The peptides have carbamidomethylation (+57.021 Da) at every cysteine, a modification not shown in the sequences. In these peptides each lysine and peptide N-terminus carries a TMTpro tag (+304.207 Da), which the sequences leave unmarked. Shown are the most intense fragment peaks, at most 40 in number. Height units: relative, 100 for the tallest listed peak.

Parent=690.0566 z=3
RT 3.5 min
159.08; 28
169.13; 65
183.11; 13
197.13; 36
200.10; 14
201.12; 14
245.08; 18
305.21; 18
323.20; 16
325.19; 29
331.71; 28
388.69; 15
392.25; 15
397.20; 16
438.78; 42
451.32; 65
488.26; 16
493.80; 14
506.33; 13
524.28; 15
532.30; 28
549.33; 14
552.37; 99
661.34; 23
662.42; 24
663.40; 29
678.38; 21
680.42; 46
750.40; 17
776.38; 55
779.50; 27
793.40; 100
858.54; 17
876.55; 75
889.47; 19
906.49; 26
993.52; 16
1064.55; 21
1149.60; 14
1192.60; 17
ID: SR(cit)EDLSAQPVQTK
Match probability: 0.90
Not ruled out: -
Chemical formula: C76[13C]14H152N20[15N]4O30
Monoisotopic mass: 2067.1457 Da
Mass error: +1.1 ppm
Bond coverage: 12 of 12
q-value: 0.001
Protein match: Tight junction protein 1 (TJP1, Q07157)
Residues: 617-629
Protein's organism: Homo sapiens
Neutral mass: 2067.148 Da
Residues whose order the peaks leave open: none
Peak identities:
451.32: y1 +K
552.37: y2 +T
680.42: y3 +Q
779.50: y4 +V
876.55: y5 +P
438.78: y5(2+)
392.25: b1 +S
549.33: b2 +R(cit)
678.38: b3 +E
793.40: b4 +D
397.20: b4(2+)
906.49: b5 +L
993.52: b6 +S
1064.55: b7 +A
1192.60: b8 +Q
662.42: y3-H2O
663.40: y3-NH3
331.71: y3-H2O(2+)
858.54: y5-H2O
493.80: y6-H2O(2+)
532.30: b2-NH3
661.34: b3-NH3
776.38: b4-NH3
388.69: b4-NH3(2+)
889.47: b5-NH3
488.26: b6-H2O(2+)
159.08: internal-SA
169.13: internal-PV-CO
183.11: internal-LS-H2O
197.13: internal-PV
200.10: internal-AQ
201.12: internal-LS
245.08: internal-ED
325.19: internal-QPV
305.21: tag ion

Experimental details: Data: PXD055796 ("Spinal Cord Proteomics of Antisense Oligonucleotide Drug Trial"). This sample is of Homo sapiens origin. Sample conditions: run type: fraction series; material: spinal cord tissue; extract: high-pH reversed-phase peptide fraction; fraction: 62. Protease: trypsin. Fragmentation was carried out by HCD, with Orbitrap Astral as the instrument.